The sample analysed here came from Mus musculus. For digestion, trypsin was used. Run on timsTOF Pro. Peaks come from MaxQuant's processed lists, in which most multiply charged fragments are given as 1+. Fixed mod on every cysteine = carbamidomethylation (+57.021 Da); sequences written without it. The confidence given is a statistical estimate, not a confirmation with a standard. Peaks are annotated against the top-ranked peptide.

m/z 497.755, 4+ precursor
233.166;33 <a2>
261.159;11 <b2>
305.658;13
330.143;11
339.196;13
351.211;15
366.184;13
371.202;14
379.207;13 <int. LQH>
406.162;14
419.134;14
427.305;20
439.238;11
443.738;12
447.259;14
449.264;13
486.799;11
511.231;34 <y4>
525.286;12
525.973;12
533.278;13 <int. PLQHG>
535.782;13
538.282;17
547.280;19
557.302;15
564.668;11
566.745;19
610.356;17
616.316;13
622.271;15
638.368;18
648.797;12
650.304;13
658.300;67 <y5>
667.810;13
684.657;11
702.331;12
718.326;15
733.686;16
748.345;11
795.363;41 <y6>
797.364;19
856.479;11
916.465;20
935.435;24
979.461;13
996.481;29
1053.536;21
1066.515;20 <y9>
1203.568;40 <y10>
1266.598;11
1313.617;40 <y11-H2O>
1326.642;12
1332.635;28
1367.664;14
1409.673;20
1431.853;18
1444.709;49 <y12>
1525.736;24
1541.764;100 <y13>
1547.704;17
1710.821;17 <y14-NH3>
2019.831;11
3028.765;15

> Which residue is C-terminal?
Residue: lysine (K).

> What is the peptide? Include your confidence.
FLWPLQHGTLHFCGFK, confident, 99%

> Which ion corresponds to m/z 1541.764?
m/z 1541.764 is assigned as y13, that is, the last 13 residues (PLQHGTLHFCGFK), charge 1+.